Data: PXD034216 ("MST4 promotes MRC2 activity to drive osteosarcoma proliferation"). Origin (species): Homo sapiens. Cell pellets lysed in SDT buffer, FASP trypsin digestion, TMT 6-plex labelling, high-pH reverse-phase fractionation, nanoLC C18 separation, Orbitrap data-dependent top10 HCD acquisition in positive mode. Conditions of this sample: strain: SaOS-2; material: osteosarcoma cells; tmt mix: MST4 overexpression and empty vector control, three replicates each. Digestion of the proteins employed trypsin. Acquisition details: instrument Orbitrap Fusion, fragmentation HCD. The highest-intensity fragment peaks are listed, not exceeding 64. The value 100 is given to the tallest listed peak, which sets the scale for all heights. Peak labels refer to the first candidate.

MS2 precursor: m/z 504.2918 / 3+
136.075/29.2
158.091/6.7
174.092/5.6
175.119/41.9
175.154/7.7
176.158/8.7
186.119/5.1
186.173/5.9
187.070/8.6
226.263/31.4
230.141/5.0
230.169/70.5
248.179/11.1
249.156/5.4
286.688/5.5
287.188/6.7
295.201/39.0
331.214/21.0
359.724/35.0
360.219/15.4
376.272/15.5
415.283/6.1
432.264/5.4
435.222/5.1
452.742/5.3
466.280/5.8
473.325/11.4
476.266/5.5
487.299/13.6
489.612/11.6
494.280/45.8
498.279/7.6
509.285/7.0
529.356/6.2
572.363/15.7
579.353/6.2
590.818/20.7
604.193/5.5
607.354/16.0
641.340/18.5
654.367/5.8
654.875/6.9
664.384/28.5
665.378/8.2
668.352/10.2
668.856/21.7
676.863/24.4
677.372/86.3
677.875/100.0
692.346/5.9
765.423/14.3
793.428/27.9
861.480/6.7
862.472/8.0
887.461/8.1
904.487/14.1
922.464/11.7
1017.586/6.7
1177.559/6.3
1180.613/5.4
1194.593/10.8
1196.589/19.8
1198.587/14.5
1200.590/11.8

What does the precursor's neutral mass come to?
Applying (m/z − 1.00728) × 3 yields 1509.854 Da.

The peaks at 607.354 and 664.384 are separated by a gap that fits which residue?
The peaks are 57.030 apart, matching glycine (G) with residue mass 57.021.

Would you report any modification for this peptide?
Yep: a TMT 6/10/11-plex tag on the N-terminus and a TMT 6/10/11-plex tag on K8.

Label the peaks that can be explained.
136.075 = Y immonium, 158.091 = y1-NH3, 175.119 = y1, 230.169 = whole tag, 286.688 = y3-NH3(2+), 295.201 = y3(2+), 331.214 = b1, 359.724 = y4(2+), 466.280 = a2, 476.266 = b2-H2O, 494.280 = b2, 572.363 = y3-NH3, 590.818 = y8(2+), 607.354 = b3, 664.384 = b4, 793.428 = b5, 922.464 = b6, 1017.586 = y7

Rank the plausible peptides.
* [+229.1629]-TYLGEEGK[+229.1629]R (very strong)

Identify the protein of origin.
N-terminal Xaa-Pro-Lys N-methyltransferase 1 (NTMT1, Q9BV86), residues 102 to 110.

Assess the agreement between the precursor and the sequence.
Computed m/z 504.2925, giving -1.4 ppm error.

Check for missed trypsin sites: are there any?
1, after K8.